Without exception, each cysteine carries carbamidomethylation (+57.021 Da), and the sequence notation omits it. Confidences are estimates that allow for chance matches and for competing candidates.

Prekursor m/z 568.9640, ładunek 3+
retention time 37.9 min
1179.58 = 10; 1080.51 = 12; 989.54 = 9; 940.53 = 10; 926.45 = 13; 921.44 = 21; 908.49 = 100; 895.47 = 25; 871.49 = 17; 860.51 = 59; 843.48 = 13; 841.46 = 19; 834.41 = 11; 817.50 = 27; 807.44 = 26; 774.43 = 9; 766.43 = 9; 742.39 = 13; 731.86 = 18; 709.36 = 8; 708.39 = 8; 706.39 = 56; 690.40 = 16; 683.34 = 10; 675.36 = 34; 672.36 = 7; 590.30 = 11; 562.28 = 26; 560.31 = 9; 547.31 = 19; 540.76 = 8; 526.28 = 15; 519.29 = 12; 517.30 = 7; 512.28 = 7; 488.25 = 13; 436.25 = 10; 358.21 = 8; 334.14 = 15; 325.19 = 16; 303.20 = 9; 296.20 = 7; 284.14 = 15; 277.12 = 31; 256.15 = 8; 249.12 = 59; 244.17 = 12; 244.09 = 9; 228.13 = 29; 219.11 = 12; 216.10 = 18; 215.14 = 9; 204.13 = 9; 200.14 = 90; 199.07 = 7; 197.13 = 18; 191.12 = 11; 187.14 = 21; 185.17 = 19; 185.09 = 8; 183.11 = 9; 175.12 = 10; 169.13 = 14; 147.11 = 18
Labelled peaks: {"y1 +R": 175.12, "y4 +CLN": 562.28, "y5 +L": 675.36, "y6 +V": 774.43, "y7 +P": 871.49, "y7^2": 436.25, "b2 +FA": 219.11, "b8": 834.41, "a2": 191.12}
Rank 1: FAVDKDGTPVLCLNR
Confidence: 90%
Close rivals: none
Mods: only the fixed ones
Calculated monoisotopic mass: 1703.8665 Da
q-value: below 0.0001
Likely also present: VPVVAAYVYR/2 at m/z 568.83, with b2 197.13, b3 296.20, y6 742.39, y7 841.46, y8 940.53

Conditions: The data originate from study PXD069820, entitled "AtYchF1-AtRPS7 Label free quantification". The sample was sourced from Arabidopsis thaliana. Label-free proteomics of Arabidopsis seedlings overexpressing AtYchF1 or AtRPS7 in their respective knockdown mutant backgrounds. Lines expressing interaction-deficient mutant forms are included to assess the functional significance of the YchF1–RPS7 interaction, with Columbia wild type as a control. Conditions of this sample: material: whole seedlings; time: 11 days old. Protease used: trypsin. Run on Orbitrap Fusion Lumos, fragmented with HCD.